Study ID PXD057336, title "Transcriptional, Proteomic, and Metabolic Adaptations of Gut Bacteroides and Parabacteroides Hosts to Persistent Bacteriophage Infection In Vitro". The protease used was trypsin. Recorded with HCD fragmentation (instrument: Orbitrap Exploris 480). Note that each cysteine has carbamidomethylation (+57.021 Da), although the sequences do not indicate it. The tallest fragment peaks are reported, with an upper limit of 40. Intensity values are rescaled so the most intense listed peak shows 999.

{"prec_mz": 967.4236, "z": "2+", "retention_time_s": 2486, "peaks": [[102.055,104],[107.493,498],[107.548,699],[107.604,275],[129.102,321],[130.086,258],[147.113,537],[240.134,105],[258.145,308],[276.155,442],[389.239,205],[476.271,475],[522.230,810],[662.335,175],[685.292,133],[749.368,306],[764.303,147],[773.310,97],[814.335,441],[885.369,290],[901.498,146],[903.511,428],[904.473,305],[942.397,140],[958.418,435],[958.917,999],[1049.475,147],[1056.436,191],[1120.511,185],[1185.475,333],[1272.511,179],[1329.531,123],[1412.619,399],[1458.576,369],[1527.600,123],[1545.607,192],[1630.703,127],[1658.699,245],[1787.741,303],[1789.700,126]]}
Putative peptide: RYSDYEAGNESGESLEK (prob. 0.99)
Mods: none
Explained intensity: 79%
What each peak is: {"immonium E": 102.06, "y1-H2O": 129.10, "y1-NH3": 130.09, "y1": 147.11, "y2-H2O": 258.15, "y2": 276.16, "y3": 389.24, "y4": 476.27, "b4": 522.23, "y6": 662.34, "b5": 685.29, "y7": 749.37, "b14-H2O++": 764.30, "b14++": 773.31, "b6": 814.34, "b7": 885.37, "b8": 942.40, "p-H2O++": 958.42, "p-NH3++": 958.92, "y10": 1049.48, "b9": 1056.44, "y11": 1120.51, "b10": 1185.48, "b11": 1272.51, "b12": 1329.53, "y13": 1412.62, "b13": 1458.58, "b14-H2O": 1527.60, "b14": 1545.61, "a15": 1630.70, "b15": 1658.70, "b16": 1787.74}